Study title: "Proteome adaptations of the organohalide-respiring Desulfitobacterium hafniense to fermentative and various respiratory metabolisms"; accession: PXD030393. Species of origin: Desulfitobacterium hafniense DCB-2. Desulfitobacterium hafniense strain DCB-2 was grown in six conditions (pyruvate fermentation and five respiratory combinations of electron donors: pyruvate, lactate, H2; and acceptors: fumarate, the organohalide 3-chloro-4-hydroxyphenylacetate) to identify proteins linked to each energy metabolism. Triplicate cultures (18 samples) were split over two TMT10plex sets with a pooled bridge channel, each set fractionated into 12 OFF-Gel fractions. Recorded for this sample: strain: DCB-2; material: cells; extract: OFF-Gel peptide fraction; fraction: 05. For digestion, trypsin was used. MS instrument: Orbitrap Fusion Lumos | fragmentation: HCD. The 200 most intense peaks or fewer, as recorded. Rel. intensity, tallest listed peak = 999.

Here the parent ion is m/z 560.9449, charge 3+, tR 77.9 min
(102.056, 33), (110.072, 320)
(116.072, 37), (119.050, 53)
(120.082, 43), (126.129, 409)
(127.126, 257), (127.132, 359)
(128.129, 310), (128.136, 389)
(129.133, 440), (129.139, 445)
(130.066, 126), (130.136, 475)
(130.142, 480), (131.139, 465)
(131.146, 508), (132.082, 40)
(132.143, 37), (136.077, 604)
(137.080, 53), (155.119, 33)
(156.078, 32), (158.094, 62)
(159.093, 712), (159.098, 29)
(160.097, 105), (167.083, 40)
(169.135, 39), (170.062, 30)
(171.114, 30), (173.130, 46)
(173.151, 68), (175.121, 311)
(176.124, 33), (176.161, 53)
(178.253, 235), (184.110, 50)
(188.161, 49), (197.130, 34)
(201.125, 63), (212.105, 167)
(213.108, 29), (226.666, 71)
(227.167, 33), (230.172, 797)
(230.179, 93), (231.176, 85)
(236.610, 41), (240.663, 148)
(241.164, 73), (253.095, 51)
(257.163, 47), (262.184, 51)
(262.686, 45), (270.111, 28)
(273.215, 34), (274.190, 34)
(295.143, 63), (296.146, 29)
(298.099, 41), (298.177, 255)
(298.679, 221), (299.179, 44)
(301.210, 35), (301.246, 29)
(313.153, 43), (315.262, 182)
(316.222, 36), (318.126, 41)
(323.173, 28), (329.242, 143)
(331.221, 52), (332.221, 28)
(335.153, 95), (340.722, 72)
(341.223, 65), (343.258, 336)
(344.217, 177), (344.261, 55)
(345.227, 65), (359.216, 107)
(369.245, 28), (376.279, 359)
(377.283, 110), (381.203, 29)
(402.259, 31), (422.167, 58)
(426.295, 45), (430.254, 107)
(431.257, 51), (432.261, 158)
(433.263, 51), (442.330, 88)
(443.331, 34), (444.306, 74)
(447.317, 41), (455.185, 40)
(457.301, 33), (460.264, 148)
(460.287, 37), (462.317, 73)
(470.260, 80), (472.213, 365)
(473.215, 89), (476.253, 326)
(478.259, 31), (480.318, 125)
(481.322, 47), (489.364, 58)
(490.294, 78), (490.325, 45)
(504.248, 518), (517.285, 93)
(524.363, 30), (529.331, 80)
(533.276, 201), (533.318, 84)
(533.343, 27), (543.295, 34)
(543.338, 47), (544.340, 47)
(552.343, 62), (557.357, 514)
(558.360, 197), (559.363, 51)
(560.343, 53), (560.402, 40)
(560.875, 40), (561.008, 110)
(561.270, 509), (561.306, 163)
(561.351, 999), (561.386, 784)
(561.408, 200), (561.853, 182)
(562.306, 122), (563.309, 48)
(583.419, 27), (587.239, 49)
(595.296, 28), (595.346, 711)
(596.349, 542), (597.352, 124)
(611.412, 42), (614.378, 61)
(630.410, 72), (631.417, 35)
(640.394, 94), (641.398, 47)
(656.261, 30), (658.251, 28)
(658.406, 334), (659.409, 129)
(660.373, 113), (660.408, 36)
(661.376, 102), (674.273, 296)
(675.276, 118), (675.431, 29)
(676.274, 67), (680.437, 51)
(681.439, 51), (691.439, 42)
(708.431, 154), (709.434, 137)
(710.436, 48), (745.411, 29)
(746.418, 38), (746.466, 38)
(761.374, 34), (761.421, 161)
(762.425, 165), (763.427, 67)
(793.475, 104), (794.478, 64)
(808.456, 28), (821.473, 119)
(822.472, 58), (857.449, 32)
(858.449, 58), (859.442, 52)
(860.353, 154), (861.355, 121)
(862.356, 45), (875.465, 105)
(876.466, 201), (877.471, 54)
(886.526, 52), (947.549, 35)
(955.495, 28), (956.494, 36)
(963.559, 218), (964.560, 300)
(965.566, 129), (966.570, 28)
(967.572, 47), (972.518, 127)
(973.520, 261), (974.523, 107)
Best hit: (tmt)-VIDTYWSDHC(cam)R (99%)
Mods: a TMT 6/10/11-plex tag on the N-terminus and carbamidomethylation on C10; Theoretical neutral mass: 1679.7929 Da; Precursor error: +11.9 ppm; Bonds covered: 10 of 10; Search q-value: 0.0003; Neutral mass: 1679.813 Da; Residues whose order the peaks leave open: none
Matched peaks:
230.172	whole tag
159.093	Imm-W
136.077	Imm-Y
557.357	b3+
131.146	reporter ion
130.142	reporter ion
130.136	reporter ion
131.139	reporter ion
129.139	reporter ion
129.133	reporter ion
126.129	reporter ion
128.136	reporter ion
472.213	y3+
127.132	reporter ion
658.406	b4+
110.072	Imm-H
175.121	y1+
128.129	reporter ion
674.273	y5+
127.126	reporter ion
558.360	b3+ iso1
860.353	y6+
329.242	b1+
659.409	b4+ iso1
861.355	y6+ iso1
821.473	b5+
675.276	y5+ iso1
160.097	Imm-W iso1
793.475	a5+
335.153	y2+
640.394	b4-H2O+
473.215	y3+ iso1
442.330	b2+
231.176	whole tag iso1
630.410	a4+
676.274	y5+ iso2
794.478	a5+ iso1
158.094	y1-NH3+
422.167	y6-NH3++
822.472	b5+ iso1
137.080	Imm-Y iso1
559.363	b3+ iso2
587.239	y4+
641.398	b4-H2O+ iso1
862.356	y6+ iso2
318.126	y2-NH3+
236.610	y3++
455.185	y3-NH3+
132.143	reporter ion iso1
660.408	b4+ iso2
631.417	a4+ iso1
443.331	b2+ iso1
176.124	y1+ iso1
656.261	y5-H2O+
301.246	a1+
Likely interfering peptide: (tmt)-LHDIPNTVESAVR, 3+, precursor 560.65. Ions: y2+ 274.190, y3+ 345.227, y4+ 432.261, b2+ 480.318, y5+ 561.306, b3+ 595.346, y6+ 660.373, b4+ 708.431, y7+ 761.421, y8+ 875.465, y9+ 972.518